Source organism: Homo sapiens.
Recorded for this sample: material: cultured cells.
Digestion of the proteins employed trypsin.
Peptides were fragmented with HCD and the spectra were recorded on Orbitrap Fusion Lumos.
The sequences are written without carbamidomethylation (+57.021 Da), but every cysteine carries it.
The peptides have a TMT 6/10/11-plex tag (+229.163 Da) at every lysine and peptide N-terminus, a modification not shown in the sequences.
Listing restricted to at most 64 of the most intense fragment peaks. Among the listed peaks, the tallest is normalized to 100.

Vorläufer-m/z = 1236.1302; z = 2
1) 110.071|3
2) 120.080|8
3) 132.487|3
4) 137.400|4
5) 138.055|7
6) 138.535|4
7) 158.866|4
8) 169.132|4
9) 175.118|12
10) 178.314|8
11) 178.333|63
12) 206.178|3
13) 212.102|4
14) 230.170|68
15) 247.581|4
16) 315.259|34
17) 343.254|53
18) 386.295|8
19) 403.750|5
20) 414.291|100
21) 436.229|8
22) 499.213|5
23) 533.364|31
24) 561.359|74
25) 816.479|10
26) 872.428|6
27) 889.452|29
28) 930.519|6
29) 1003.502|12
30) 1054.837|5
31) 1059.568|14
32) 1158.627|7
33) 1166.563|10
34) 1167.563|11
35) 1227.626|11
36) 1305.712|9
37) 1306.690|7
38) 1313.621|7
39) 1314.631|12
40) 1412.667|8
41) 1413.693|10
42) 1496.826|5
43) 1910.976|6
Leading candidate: IAFPSANEVFYNPVQEFNR (0.99)
Modifications: only the fixed ones
Monoisotopic mass: 2470.2484 Da
Intensity explained: 78%
Backbone bonds with an ion: 12 of 18
Protein: tRNA (guanine(26)-N(2))-dimethyltransferase (TRMT1, Q9NXH9)
Residues: 64-82
Organism: Homo sapiens
Explained peaks:
- imm(F), 120.080
- y1, 175.118
- internal NP, 212.102
- whole tag, 230.170
- a1, 315.259
- b1, 343.254
- a2, 386.295
- b2, 414.291
- y3, 436.229
- internal PSANE, 499.213
- a3, 533.364
- b3, 561.359
- b6, 816.479
- y7-NH3, 872.428
- y7, 889.452
- b7, 930.519
- y8, 1003.502
- b8, 1059.568
- b9, 1158.627
- y9, 1166.563
- y9 13C, 1167.563
- prec-NH3^2, 1227.626
- b10, 1305.712
- y10, 1313.621
- y11, 1412.667